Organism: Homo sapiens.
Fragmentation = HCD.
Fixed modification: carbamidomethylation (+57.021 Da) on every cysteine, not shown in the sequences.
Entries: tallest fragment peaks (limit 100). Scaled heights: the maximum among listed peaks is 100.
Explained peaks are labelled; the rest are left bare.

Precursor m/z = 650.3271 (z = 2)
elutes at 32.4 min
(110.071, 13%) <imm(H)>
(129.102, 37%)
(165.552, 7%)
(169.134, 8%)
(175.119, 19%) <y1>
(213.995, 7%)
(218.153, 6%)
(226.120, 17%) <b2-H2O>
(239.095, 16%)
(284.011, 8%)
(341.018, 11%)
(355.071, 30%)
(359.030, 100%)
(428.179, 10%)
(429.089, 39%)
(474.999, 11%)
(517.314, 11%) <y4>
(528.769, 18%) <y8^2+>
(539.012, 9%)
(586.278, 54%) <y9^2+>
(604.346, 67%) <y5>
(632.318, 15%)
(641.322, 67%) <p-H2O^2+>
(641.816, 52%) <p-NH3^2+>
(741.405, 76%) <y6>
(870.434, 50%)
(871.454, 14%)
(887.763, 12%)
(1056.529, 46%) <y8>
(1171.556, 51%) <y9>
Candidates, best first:
1. KDWEHSQTLR | 99%
Molecular formula: C56H86N18O18
Calculated mass: 1298.6367 Da
Intensity explained: 56%
Bond coverage: 6 of 9
Protein match: Macrophage scavenger receptor types I and II (MSR1, P21757)
Precursor neutral mass: 1298.640 Da